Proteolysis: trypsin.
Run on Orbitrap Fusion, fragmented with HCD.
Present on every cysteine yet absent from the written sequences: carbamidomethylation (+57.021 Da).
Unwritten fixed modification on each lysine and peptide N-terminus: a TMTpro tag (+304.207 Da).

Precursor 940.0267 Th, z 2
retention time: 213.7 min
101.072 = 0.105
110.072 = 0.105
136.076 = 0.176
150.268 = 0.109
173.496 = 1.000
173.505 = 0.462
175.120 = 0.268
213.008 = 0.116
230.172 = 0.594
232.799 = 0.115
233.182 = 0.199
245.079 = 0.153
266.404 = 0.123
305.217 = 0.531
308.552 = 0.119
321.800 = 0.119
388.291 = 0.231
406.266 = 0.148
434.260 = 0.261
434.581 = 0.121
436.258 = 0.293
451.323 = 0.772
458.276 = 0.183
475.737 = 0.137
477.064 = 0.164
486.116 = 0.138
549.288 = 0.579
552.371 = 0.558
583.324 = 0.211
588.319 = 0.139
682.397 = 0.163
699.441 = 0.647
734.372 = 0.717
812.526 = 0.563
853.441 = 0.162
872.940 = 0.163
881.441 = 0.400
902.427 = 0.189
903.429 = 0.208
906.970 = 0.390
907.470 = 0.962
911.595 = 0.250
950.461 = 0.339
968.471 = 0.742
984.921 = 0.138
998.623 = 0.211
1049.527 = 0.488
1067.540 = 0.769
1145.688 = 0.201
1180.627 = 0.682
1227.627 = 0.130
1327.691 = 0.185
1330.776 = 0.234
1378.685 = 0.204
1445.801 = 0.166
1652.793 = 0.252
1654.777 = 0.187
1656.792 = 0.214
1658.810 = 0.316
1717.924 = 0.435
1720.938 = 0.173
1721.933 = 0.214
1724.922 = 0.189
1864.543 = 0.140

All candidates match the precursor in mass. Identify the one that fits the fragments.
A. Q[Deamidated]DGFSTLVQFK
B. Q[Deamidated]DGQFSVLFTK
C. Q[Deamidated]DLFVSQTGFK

Which one? B, Q[Deamidated]DGQFSVLFTK.

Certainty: very high, 99%
Peak assignments: 101.072: immonium Q; 305.217: tag ion; 406.266: a1; 434.260: b1; 451.323: y1; 549.288: b2; 552.371: y2; 699.441: y3; 734.372: b4; 812.526: y4; 853.441: a5; 881.441: b5; 911.595: y5; 950.461: b6-H2O; 968.471: b6; 998.623: y6; 1049.527: b7-H2O; 1067.540: b7; 1145.688: y7; 1180.627: b8; 1327.691: b9; 1330.776: y9; 1445.801: y10